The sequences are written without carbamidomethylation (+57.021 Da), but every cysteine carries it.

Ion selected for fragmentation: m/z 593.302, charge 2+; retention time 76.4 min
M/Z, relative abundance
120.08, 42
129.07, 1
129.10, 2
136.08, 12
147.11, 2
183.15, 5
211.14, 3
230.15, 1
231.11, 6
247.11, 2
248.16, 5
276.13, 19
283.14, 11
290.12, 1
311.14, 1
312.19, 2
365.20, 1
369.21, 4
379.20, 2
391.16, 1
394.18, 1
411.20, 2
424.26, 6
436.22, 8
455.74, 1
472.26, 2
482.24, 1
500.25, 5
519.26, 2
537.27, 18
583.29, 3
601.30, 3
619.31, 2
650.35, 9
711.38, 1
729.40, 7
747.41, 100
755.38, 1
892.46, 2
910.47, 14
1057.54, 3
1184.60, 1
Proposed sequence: GAFYPLTGMTK (very high, 99%)
Modified residues: none
Monoisotopic mass: 1184.5900 Da
Intensity explained: 91%
Cleavages seen: 9 of 10
Protein match: arginine kinase (g.35283, A0A1B6EIN3)
Explained peaks:
147.11 → y1+
248.16 → y2+
379.20 → y3+
436.22 → y4+
537.27 → y5+
650.35 → y6+
747.41 → y7+
910.47 → y8+
455.74 → y8++
1057.54 → y9+
129.07 → b2+
276.13 → b3+
129.10 → y1-H2O+
230.15 → y2-H2O+
519.26 → y5-H2O+
729.40 → y7-H2O+
365.20 → y7-H2O++
892.46 → y8-H2O+
183.15 → int(PL-CO)
211.14 → int(PL)
283.14 → int(FY-CO)
290.12 → int(TGM)
311.14 → int(FY)
312.19 → int(PLT)
369.21 → int(PLTG)
391.16 → int(TGMT)
500.25 → int(PLTGM)
601.30 → int(PLTGMT)
120.08 → immonium F
136.08 → immonium Y

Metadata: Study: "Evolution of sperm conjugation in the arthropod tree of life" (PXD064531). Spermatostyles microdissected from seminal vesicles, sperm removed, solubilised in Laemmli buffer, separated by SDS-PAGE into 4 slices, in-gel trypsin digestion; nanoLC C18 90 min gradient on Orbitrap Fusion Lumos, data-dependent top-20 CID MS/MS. Experimental condition: organism: Cuerna striata; material: spermatostyles (pooled from several males); extract: SDS-PAGE gel slice, in-gel tryptic digest; fraction: gel slice 4. Protease: trypsin. Analysis was carried out on Orbitrap Fusion Lumos.